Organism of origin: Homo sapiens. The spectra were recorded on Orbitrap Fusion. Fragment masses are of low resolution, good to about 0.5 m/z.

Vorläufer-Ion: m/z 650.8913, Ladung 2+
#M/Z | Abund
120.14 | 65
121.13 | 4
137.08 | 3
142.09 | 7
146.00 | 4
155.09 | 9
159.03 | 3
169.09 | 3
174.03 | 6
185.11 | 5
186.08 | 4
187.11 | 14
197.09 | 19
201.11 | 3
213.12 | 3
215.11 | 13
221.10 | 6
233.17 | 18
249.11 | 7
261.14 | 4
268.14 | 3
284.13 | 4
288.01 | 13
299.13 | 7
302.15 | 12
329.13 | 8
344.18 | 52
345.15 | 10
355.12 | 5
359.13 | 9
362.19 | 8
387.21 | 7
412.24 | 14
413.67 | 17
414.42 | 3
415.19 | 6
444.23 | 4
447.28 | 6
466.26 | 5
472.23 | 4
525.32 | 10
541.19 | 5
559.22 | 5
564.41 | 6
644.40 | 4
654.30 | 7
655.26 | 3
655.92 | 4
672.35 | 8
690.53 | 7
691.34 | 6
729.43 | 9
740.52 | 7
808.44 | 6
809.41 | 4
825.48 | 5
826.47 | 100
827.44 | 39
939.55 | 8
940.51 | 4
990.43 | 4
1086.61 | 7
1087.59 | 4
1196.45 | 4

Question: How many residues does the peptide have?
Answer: The peptide has 12 residues.

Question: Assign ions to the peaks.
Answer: 826.47 y8, 120.14 F immonium, 344.18 b3-H2O, 827.44 y8 M+1, 197.09 b2-H2O, 413.67 y8²⁺, 412.24 y4, 187.11 a2, 215.11 b2, 525.32 y5, 729.43 y7, 155.09 y1, 362.19 b3, 672.35 y6, 939.55 y9, 654.30 y6-H2O, 1086.61 y10, 447.28 a4, 808.44 y8-H2O, 355.12 y3, 1087.59 y10 M+1, 940.51 y9 M+1, 655.26 y6-H2O M+1, 137.08 y1-H2O, 268.14 y2

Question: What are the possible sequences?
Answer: LTFIPGFIGSLK[+8.0142]
Chance of being right: 0.99